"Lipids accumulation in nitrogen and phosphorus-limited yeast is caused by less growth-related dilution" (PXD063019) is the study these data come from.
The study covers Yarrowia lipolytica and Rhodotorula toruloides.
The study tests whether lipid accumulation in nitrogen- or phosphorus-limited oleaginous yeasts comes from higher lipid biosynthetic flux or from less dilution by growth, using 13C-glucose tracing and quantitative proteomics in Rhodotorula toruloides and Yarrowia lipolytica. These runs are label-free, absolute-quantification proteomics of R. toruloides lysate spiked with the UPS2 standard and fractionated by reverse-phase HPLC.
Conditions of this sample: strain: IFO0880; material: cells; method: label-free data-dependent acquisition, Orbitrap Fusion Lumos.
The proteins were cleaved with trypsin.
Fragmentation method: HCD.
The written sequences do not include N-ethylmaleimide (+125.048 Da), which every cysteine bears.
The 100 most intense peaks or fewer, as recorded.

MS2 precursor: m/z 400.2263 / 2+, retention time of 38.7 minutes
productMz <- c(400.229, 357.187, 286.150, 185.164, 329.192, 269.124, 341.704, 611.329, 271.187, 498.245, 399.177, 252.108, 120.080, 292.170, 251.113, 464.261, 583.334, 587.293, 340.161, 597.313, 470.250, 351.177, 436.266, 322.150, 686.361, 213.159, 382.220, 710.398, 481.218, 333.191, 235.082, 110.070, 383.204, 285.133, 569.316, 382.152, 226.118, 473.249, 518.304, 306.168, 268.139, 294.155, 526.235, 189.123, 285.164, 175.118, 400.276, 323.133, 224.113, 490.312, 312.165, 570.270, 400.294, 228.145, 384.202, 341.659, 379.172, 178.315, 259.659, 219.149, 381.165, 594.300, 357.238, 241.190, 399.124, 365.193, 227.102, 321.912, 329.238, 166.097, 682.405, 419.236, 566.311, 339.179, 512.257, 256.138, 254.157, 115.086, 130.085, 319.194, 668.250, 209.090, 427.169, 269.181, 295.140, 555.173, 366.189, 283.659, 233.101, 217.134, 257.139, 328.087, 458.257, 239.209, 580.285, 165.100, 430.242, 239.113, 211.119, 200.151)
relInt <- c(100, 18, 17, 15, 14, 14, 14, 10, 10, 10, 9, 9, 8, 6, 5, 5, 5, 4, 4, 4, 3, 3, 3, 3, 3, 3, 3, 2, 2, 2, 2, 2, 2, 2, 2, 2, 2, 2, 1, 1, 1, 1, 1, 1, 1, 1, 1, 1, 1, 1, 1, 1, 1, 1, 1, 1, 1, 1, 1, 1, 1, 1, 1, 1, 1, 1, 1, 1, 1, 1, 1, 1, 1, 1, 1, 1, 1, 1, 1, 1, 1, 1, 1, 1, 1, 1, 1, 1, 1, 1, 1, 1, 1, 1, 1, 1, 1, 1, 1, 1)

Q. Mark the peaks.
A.
110.070: Imm-H
120.080: Imm-F
185.164: a2
189.123: y2
213.159: b2
306.168: b5^2
351.177: internal VNH
384.202: internal HFV
399.177: internal NHF
436.266: a4
464.261: b4
473.249: y4
498.245: internal VNHF
570.270: y5-NH3
583.334: a5
587.293: y5
594.300: b5-NH3
611.329: b5
682.405: a6
686.361: y6
710.398: b6

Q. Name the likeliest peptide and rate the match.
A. LVNHFVA (confidence 0.98)